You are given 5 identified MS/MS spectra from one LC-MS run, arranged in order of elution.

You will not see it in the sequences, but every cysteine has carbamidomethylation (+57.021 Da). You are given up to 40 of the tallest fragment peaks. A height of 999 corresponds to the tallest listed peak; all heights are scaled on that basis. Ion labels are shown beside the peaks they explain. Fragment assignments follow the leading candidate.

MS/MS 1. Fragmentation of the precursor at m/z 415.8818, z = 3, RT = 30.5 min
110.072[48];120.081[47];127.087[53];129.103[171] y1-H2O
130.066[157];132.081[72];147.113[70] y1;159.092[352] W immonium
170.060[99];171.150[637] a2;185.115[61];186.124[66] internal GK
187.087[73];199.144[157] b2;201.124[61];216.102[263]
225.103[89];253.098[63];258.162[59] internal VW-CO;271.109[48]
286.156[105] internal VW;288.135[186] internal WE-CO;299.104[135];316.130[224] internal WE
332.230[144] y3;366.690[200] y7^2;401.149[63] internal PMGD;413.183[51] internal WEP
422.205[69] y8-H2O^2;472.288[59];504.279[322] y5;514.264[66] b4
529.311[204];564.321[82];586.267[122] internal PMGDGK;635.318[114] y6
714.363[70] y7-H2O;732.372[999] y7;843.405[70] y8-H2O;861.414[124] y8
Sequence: VVWEPMGDGKK, 0.99

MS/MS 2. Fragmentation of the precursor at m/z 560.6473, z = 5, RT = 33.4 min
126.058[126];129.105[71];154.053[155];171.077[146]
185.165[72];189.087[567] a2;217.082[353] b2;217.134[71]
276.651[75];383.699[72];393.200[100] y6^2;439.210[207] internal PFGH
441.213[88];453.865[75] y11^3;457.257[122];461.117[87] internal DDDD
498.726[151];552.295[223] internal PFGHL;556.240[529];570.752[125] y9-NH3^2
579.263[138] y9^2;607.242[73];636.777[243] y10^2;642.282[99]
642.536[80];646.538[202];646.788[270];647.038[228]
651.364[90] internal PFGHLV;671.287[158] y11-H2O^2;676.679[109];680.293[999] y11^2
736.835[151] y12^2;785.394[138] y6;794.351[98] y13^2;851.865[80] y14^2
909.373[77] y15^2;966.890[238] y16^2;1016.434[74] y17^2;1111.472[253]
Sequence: SEPFGHLVDDDDISDQEDHRSEEK, 0.90

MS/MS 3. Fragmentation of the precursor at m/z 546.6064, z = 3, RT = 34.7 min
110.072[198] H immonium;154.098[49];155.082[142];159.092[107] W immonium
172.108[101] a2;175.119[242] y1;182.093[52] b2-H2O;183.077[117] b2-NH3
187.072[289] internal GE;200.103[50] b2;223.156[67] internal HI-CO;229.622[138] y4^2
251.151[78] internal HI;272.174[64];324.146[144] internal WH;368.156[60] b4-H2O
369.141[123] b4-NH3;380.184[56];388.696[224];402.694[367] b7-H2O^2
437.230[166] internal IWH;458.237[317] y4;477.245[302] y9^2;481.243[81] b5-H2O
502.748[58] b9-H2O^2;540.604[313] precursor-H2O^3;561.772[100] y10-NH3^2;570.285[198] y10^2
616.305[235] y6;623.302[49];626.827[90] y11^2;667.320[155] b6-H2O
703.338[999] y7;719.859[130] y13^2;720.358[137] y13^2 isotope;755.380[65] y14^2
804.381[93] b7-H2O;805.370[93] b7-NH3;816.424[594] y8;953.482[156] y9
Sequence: QAGEIWHISASPADR, 0.99

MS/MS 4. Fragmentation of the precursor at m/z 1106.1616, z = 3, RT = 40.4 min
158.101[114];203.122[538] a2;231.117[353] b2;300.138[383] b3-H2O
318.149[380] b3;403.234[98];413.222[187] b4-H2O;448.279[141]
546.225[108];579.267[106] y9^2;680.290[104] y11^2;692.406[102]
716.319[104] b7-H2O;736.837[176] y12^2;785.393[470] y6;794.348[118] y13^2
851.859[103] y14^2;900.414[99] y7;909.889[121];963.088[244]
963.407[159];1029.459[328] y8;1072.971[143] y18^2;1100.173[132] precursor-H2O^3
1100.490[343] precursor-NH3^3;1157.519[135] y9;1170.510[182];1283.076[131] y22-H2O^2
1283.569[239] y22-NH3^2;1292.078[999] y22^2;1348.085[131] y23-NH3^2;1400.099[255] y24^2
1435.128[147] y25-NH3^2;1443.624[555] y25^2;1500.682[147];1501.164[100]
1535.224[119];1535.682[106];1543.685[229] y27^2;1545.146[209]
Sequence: MVSISSEPFGHLVDDDDISDQEDHRSEEK, 0.99

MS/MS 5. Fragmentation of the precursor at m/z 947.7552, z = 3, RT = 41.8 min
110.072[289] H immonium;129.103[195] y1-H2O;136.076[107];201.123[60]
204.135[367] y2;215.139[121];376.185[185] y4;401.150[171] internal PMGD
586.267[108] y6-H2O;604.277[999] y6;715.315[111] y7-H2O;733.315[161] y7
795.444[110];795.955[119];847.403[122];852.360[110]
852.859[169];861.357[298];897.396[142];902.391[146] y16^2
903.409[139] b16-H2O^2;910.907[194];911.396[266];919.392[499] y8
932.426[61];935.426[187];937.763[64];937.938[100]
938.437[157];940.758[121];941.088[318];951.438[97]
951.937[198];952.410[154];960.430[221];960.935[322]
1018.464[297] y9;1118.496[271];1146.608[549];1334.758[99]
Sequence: LLCHLDNTAHGNM(ox)ACVVWEPMGDGK, 0.90

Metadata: The sample was obtained from Homo sapiens. Fragmentation = HCD.